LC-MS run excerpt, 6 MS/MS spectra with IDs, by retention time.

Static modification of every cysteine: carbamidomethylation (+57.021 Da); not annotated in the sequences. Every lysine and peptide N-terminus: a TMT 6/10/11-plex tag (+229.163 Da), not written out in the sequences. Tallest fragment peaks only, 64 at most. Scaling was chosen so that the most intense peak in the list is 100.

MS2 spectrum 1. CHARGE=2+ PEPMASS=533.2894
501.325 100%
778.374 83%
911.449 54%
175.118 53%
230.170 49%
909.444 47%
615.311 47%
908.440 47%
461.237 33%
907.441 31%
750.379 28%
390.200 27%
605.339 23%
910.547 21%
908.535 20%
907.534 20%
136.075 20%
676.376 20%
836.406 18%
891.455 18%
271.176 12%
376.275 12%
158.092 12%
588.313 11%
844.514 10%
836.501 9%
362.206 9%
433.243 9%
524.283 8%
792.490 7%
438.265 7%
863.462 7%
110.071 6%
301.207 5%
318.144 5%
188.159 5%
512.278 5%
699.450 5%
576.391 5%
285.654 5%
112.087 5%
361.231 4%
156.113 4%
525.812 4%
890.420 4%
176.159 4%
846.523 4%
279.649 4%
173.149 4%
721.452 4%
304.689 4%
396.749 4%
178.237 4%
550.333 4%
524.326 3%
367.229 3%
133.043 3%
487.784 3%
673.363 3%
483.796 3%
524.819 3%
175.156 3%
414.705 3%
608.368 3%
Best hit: CAPGYLR (high, 99%)
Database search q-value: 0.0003
Assignments:
- immonium R-NH3, 112.087
- immonium C(cam), 133.043
- immonium Y, 136.075
- y1-NH3, 158.092
- y1, 175.118
- intact tag, 230.170
- y2-NH3, 271.176
- int(PGY), 318.144
- a1, 362.206
- b1, 390.200
- a2, 433.243
- b2, 461.237
- precursor-H2O++, 524.283
- y5-NH3, 588.313
- y5, 605.339
- b4, 615.311
- y6, 676.376
- a5, 750.379
- b5, 778.374
- a6, 863.462
- b6, 891.455

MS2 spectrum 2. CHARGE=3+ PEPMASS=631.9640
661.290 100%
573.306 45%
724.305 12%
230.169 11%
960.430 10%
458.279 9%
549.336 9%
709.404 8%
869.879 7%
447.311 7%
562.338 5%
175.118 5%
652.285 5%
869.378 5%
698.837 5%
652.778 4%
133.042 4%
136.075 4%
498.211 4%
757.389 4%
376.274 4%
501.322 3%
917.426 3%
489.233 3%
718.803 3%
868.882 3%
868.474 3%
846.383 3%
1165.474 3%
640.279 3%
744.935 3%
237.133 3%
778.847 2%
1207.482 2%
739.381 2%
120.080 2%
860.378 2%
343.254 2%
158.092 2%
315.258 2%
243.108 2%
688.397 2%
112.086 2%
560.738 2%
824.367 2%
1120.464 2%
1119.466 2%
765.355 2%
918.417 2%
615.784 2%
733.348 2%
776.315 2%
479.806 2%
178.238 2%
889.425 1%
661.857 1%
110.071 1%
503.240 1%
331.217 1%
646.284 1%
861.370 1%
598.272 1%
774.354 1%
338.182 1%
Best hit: LDDPSCPRPECYR (high, 99%)
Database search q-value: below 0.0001
Assignments:
- immonium R-NH3, 112.086
- immonium C(cam), 133.042
- immonium Y, 136.075
- y1-NH3, 158.092
- y1, 175.118
- intact tag, 230.169
- a1, 315.258
- y2, 338.182
- b1, 343.254
- b2, 458.279
- y7++, 489.233
- y3, 498.211
- y8-NH3++, 560.738
- b3, 573.306
- int(PSCPR), 598.272
- y10-H2O++, 652.285
- y10-NH3++, 652.778
- y10++, 661.290
- b10++, 698.837
- y11++, 718.803
- y5, 724.305
- b5-H2O, 739.381
- b5, 757.389
- y12++, 776.315
- b11++, 778.847
- b12++, 860.378
- a6, 889.425
- b6, 917.426
- y7-NH3, 960.430
- y8-NH3, 1120.464

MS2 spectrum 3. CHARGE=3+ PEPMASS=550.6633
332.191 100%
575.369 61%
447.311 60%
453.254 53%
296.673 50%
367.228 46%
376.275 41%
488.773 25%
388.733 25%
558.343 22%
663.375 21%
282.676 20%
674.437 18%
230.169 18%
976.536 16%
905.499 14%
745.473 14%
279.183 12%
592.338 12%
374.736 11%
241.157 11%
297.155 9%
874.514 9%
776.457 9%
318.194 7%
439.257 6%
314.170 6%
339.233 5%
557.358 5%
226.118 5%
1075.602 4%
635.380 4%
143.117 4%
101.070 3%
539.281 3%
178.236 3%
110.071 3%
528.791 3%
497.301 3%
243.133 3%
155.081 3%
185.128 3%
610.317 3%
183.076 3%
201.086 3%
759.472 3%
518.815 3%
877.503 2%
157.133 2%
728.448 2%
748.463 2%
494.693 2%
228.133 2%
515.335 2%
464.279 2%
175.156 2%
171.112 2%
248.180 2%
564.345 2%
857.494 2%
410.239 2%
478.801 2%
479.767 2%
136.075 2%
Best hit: HPQALEAVQAK (high, 99%)
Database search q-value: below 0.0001
Assignments:
- immonium Q, 101.070
- immonium H, 110.071
- int(AV-CO), 143.117
- int(AL-CO), 157.133
- int(AV), 171.112
- int(EA-H2O), 183.076
- int(AL), 185.128
- int(EA), 201.086
- int(PQ), 226.118
- int(VQ), 228.133
- intact tag, 230.169
- int(LE), 243.133
- b3++, 296.673
- int(PQA), 297.155
- int(ALE), 314.170
- b4++, 332.191
- a1, 339.233
- b1, 367.228
- y1, 376.275
- b5++, 388.733
- int(PQAL), 410.239
- y2, 447.311
- b6++, 453.254
- b2, 464.279
- b7-H2O++, 479.767
- b7++, 488.773
- int(PQALE), 539.281
- y3-H2O, 557.358
- y3-NH3, 558.343
- a3, 564.345
- y3, 575.369
- b3, 592.338
- int(PQALEA), 610.317
- a4, 635.380
- b4, 663.375
- y4, 674.437
- y5-NH3, 728.448
- y5, 745.473
- a5, 748.463
- b5, 776.457
- y6-NH3, 857.494
- y6, 874.514
- a6, 877.503
- b6, 905.499
- b7, 976.536
- b8, 1075.602

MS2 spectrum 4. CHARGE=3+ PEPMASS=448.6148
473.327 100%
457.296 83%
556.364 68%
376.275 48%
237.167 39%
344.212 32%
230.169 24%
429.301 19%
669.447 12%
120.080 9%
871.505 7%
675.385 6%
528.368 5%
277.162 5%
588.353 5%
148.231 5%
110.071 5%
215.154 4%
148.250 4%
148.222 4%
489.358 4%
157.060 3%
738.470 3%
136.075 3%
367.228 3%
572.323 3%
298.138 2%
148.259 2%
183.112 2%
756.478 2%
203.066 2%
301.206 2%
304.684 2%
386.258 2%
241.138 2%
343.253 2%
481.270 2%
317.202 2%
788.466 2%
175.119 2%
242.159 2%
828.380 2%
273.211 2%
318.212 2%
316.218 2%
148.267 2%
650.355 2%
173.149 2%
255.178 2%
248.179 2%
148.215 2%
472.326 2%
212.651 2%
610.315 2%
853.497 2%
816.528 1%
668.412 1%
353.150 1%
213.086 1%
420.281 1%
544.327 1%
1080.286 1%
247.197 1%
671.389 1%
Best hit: NIVLSDPK (high, 99%)
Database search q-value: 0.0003
Assignments:
- int(SD), 203.066
- int(DP), 213.086
- intact tag, 230.169
- y2++, 237.167
- a1, 316.218
- b1, 344.212
- y1, 376.275
- a2, 429.301
- b2, 457.296
- y2, 473.327
- a3, 528.368
- b3, 556.364
- y3, 588.353
- b4, 669.447
- y4, 675.385
- b5-H2O, 738.470
- b5, 756.478
- y5, 788.466
- b6-H2O, 853.497
- b6, 871.505

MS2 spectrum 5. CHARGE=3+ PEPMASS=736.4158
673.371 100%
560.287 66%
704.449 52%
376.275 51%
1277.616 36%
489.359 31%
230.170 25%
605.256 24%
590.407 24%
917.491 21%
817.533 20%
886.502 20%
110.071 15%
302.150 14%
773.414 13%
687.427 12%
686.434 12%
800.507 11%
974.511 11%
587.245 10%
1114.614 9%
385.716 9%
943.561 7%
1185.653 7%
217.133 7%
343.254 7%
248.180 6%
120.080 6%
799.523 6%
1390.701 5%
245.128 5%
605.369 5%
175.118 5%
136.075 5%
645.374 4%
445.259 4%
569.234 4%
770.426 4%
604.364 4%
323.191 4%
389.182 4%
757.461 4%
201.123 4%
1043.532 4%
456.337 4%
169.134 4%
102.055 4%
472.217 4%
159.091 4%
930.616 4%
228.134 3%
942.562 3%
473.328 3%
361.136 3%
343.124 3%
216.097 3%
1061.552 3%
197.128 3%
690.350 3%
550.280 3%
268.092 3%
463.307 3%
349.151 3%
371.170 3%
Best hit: SQDIPFGSTDIINTLK (high, 99%)
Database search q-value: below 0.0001
Assignments:
- immonium F, 120.080
- int(NT), 216.097
- int(PF-CO), 217.133
- int(IN), 228.134
- intact tag, 230.170
- int(PF), 245.128
- int(PFG), 302.150
- int(GSTD), 361.136
- y1, 376.275
- int(PFGS), 389.182
- b2, 445.259
- y2, 489.359
- b3, 560.287
- y3, 590.407
- int(PFGSTD), 605.256
- a4, 645.374
- b4, 673.371
- y4-H2O, 686.434
- y4-NH3, 687.427
- y4, 704.449
- b5, 770.426
- y5-H2O, 799.523
- y5-NH3, 800.507
- y5, 817.533
- b6, 917.491
- y6, 930.616
- b7, 974.511
- b8-H2O, 1043.532
- b8, 1061.552
- b10, 1277.616
- b11, 1390.701
Further peaks fit a co-eluting peptide: ILTEAEIDAHLVALAERD/3 at m/z 736.74, with b2 456.337, b5 757.461, y7 773.414, b6 886.502, b8 1114.614, b9 1185.653

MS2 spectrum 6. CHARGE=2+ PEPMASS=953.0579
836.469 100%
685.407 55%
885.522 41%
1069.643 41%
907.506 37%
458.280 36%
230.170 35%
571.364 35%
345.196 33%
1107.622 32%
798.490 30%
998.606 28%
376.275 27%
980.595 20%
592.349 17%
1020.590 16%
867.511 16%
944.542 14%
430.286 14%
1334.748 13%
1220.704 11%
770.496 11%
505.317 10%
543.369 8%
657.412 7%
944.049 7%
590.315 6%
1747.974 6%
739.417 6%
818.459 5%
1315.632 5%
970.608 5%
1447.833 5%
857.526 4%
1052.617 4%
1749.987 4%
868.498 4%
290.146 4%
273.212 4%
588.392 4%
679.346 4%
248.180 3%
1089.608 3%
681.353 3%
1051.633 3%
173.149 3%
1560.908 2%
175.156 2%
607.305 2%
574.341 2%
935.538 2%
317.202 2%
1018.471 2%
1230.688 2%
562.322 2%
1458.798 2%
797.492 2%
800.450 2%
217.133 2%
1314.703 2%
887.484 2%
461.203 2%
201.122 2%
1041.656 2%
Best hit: DLLNLSLAPFSEK (high, 99%)
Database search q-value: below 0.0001
Assignments:
- int(LS), 201.122
- intact tag, 230.170
- a1, 317.202
- b1, 345.196
- y1, 376.275
- a2, 430.286
- b2, 458.280
- int(PFSE), 461.203
- y2, 505.317
- a3, 543.369
- b3, 571.364
- y3-H2O, 574.341
- y3, 592.349
- a4, 657.412
- b4, 685.407
- y4, 739.417
- a5, 770.496
- b5, 798.490
- y5-H2O, 818.459
- y5, 836.469
- a6, 857.526
- b6-H2O, 867.511
- b6-NH3, 868.498
- b6, 885.522
- y6, 907.506
- precursor-H2O++, 944.049
- precursor-NH3++, 944.542
- a7, 970.608
- b7-H2O, 980.595
- b7, 998.606
- y7, 1020.590
- b8-H2O, 1051.633
- b8-NH3, 1052.617
- b8, 1069.643
- y8-H2O, 1089.608
- y8, 1107.622
- y9, 1220.704
- y10, 1334.748
- y11, 1447.833
- y12, 1560.908

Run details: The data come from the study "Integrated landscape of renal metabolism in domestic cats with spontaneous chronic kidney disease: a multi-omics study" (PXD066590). Material from Felis catus was analysed. The study profiles metabolic reprogramming in the kidneys of domestic cats with spontaneous chronic kidney disease, comparing healthy controls, early-stage (IRIS 1/2) and late-stage (IRIS 3/4) CKD. Renal cortex and medulla proteomes were measured with TMT 6-plex multiplexing, with pooled reference channels in every set, alongside serum metabolomics and tissue RNA-seq. Proteins were digested with trypsin. Data acquired on Orbitrap Fusion Lumos.